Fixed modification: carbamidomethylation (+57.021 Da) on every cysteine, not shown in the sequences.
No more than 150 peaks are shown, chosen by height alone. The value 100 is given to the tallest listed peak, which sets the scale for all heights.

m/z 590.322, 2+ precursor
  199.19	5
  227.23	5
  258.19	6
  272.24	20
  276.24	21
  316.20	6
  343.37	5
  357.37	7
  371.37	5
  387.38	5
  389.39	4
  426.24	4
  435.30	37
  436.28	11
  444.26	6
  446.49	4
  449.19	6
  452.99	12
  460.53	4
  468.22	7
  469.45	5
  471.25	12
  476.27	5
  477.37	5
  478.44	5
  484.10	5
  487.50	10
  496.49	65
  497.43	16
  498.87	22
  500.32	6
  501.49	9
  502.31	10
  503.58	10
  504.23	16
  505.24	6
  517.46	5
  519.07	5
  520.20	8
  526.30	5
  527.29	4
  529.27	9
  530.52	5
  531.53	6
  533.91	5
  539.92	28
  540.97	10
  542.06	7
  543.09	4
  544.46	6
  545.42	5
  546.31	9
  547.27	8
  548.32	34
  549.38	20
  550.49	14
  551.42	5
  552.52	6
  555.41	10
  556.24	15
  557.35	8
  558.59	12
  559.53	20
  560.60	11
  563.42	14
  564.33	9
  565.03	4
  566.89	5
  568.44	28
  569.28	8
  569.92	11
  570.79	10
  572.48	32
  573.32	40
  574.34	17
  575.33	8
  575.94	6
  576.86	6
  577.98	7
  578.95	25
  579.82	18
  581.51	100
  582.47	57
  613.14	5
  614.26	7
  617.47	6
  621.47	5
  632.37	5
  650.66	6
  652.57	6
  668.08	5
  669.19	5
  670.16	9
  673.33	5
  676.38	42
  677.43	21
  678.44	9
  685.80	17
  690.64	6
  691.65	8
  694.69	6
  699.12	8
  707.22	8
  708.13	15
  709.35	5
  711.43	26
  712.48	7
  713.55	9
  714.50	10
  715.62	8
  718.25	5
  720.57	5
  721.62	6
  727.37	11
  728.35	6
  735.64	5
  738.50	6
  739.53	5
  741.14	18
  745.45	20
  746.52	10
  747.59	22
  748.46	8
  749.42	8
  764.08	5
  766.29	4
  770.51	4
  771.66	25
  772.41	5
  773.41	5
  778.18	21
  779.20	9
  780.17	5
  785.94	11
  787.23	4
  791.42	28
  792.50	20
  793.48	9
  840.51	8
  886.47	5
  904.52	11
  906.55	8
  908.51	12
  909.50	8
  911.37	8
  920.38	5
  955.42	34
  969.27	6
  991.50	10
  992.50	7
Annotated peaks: 258.19 = y2-H2O; 272.24 = b3; 276.24 = y2; 389.39 = y3; 435.30 = b4; 436.28 = b4 isotope; 502.31 = y4; 581.51 = prec-H2O 2+; 745.45 = y6; 746.52 = y6 isotope; 773.41 = b7-H2O; 791.42 = b7; 904.52 = b8; 908.51 = y7; 909.50 = y7 isotope
Ranking:
  GVDYDKLITR (98%)
Share of listed intensity explained: 17%
Cleavages seen: 5 of 9
Order taken from the database: G1-D3, D5-K6, T9-R10

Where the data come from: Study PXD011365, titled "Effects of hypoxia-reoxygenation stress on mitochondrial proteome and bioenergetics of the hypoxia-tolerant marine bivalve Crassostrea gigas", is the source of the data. The sample was sourced from Magallana gigas. The sample: material: gill mitochondria; extract: phosphoprotein-enriched mitochondrial proteins. Protein cleavage by trypsin. MS2 resolution: low (0.5 m/z tolerance).